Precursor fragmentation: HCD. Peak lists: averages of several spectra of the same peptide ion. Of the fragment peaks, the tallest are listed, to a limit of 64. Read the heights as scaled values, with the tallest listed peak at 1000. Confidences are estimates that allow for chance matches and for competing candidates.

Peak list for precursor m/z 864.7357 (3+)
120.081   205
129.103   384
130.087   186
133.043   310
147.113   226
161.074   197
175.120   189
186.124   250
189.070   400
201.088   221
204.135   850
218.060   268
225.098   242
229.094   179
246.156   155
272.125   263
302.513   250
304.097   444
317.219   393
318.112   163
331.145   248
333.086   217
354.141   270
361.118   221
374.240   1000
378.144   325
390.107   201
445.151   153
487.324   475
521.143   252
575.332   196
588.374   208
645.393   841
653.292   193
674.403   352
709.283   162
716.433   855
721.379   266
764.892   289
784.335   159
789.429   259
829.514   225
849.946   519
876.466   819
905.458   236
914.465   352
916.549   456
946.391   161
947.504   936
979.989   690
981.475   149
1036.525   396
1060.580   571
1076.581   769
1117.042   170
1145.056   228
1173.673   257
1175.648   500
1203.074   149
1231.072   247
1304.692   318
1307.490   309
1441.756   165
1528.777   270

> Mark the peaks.
y1 +K (147.11) | y2 +G (204.14) | y3 +L (317.22) | y4 +G (374.24) | y5 +L (487.32) | y6 +T (588.37) | y7 +G (645.39) | y8 +A (716.43) | y9 +L (829.51) | y10 +S (916.55) | y11 +C(cam) (1076.58) | y12 +V (1175.65) | y13 +E (1304.69) | y14 +H (1441.76) | y14 2+ (721.38) | y15 +S (1528.78) | y15 2+ (764.89) | y17 2+ +GI (849.95) | y18 2+ +E (914.47) | y19 2+ +M (979.99) | y20 2+ +L (1036.53) | y22 2+ +GC(cam) (1145.06) | y24 2+ +GD (1231.07) | b2 +MG (189.07) | b3 +D (304.10) | b4 +G (361.12) | b5 +C(cam) (521.14) | b13 2+ (709.28) | y1-H2O (129.10) | y1-NH3 (130.09) | y2-H2O (186.12) | y18-H2O 2+ (905.46) | a2 (161.07) | internal GC(cam) (218.06) | internal SH (225.10) | internal MEG (318.11) | internal GC(cam)L (331.15) | internal DGC(cam) (333.09) | internal SHE (354.14) | internal GDGC(cam) (390.11) | imm(C(cam)) (133.04)

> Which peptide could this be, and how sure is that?
MGDGC(cam)LMEGISHEVC(cam)SLAGTLGLGK
Confidence in the match: 0.99
Competing matches: none found

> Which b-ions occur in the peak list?
b2, b3, b4, b5 and b13.

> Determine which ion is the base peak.
Assignment for m/z 374.240: y4, i.e. the last 4 residues (GLGK), charge 1+.